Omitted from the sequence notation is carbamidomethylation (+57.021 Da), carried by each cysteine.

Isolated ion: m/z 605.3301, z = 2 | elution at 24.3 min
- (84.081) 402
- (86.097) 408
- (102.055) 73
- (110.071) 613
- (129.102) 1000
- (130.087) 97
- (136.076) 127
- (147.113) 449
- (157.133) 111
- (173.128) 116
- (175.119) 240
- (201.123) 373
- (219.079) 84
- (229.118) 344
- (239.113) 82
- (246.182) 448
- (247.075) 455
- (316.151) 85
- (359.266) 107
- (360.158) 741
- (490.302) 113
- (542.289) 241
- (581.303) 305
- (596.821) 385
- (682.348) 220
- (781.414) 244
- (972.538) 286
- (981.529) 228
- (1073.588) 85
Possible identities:
1) VESLVTPEAHK	0.99
Chemical formula: C53H88N14O18
Error: +4.6 ppm
Cleavages seen: 6 of 10
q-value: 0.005
Observed mass: 1208.646 Da
Residues whose order the peaks leave open: V1-E2, P7-H10
Assigned peaks: imm(K-NH3) (84.081) | imm(L/I) (86.097) | imm(E) (102.055) | imm(H) (110.071) | y1-H2O (129.102) | y1-NH3 (130.087) | y1 (147.113) | a2 (201.123) | b2 (229.118) | b3 (316.151) | y5 (581.303) | precursor-NH3++ (596.821) | y6 (682.348) | y7 (781.414) | y9 (981.529)

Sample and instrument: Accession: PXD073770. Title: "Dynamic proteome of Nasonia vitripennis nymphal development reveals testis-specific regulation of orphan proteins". Species: Nasonia vitripennis. Proteins were cut into peptides with trypsin. The experiment used Q Exactive HF as its mass spectrometer.